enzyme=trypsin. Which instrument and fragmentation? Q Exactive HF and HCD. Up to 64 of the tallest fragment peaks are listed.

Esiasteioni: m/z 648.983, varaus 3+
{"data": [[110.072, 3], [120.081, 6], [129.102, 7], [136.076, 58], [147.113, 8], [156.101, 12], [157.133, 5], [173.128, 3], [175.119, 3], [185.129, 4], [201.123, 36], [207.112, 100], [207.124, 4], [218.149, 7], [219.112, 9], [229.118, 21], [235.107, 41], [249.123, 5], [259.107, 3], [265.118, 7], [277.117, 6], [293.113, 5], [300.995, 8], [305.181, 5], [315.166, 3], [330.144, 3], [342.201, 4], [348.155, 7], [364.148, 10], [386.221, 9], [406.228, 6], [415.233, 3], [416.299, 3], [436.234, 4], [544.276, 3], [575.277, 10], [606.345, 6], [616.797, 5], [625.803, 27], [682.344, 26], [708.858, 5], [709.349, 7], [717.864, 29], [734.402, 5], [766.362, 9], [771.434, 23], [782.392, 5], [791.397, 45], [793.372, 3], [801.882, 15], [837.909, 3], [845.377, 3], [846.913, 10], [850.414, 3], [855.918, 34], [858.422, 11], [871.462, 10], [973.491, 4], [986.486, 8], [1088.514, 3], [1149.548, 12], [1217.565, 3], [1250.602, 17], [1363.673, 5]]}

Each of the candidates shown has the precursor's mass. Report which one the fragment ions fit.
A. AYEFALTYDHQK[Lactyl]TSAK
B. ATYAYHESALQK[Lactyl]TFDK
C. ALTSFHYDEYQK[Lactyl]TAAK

Candidate A.

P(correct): 90%
What each peak is: 147.113 y1 +K; 218.149 y2 +A; 305.181 y3 +S; 406.228 y4 +T; 606.345 y5 +K[Lactyl]; 734.402 y6 +Q; 871.462 y7 +H; 436.234 y7(2+); 986.486 y8 +D; 1149.548 y9 +Y; 575.277 y9(2+); 1250.602 y10 +T; 625.803 y10(2+); 1363.673 y11 +L; 682.344 y11(2+); 717.864 y12(2+) +A; 791.397 y13(2+) +F; 855.918 y14(2+) +E; 235.107 b2 +AY; 364.148 b3 +E; 129.102 y1-18; 201.123 y2-17; 616.797 y10-18(2+); 708.858 y12-18(2+); 709.349 y12-17(2+); 782.392 y13-18(2+); 846.913 y14-18(2+); 207.112 a2; 157.133 internal-AL-28; 185.129 internal-AL; 219.112 internal-FA; 249.123 internal-EF-28; 259.107 internal-EF-18; 265.118 internal-TY; 277.117 internal-EF; 293.113 internal-YE; 330.144 internal-EFA-18; 348.155 internal-EFA; 110.072 immonium H; 120.081 immonium F; 136.076 immonium Y